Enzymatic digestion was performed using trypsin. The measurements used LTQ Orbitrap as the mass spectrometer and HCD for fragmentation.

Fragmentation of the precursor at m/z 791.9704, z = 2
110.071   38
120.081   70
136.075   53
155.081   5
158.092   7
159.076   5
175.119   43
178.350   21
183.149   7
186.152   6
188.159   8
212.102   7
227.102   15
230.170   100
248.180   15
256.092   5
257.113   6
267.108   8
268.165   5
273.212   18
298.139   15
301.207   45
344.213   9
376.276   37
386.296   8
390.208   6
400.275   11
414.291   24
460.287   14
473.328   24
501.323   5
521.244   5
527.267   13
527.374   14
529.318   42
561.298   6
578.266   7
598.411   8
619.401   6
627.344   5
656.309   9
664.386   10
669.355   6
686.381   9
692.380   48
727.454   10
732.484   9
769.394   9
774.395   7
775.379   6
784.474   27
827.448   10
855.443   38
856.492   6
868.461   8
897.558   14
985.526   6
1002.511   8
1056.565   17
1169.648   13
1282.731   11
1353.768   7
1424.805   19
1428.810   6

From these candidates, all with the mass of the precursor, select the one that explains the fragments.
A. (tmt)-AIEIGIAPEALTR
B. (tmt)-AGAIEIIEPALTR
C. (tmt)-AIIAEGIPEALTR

C, namely (tmt)-AIIAEGIPEALTR.

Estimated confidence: secure
What each peak is:
  158.092 y1-NH3
  175.119 y1
  230.170 whole tag
  268.165 internal GIP
  273.212 a1
  298.139 internal PEA
  301.207 b1
  386.296 a2
  414.291 b2
  460.287 y4
  527.374 b3
  598.411 b4
  669.355 y6-NH3
  686.381 y6
  727.454 b5
  784.474 b6
  856.492 y8
  897.558 b7
  985.526 y9
  1056.565 y10
  1169.648 y11
  1282.731 y12